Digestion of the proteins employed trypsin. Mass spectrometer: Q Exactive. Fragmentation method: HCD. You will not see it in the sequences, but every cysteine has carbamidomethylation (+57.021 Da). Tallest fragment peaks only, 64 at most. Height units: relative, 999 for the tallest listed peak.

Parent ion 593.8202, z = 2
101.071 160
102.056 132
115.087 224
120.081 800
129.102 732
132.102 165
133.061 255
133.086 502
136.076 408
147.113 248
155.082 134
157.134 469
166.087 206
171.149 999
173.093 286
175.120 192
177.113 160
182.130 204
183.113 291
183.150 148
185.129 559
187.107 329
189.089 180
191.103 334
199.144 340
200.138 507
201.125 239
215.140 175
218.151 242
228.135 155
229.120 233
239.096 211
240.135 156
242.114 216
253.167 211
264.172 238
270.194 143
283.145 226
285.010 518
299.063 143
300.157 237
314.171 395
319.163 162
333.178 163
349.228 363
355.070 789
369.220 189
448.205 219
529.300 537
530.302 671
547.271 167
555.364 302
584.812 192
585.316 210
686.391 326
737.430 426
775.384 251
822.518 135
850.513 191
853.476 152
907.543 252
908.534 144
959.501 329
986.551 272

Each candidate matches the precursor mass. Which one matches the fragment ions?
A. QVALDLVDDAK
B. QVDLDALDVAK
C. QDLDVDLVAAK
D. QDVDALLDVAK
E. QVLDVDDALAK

A; QVALDLVDDAK. Tally of matched b and y ions: 8 for A, 4 for B, 2 for C, 2 for D and 4 for E.

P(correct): 0.99
Fragment assignments: 147.113 = y1, 218.151 = y2, 333.178 = y3, 448.205 = y4, 547.271 = y5, 775.384 = y7, 959.501 = y9, 228.135 = b2, 129.102 = y1-H2O, 201.125 = y2-NH3, 101.071 = a1, 200.138 = a2, 584.812 = p-H2O^2, 585.316 = p-NH3^2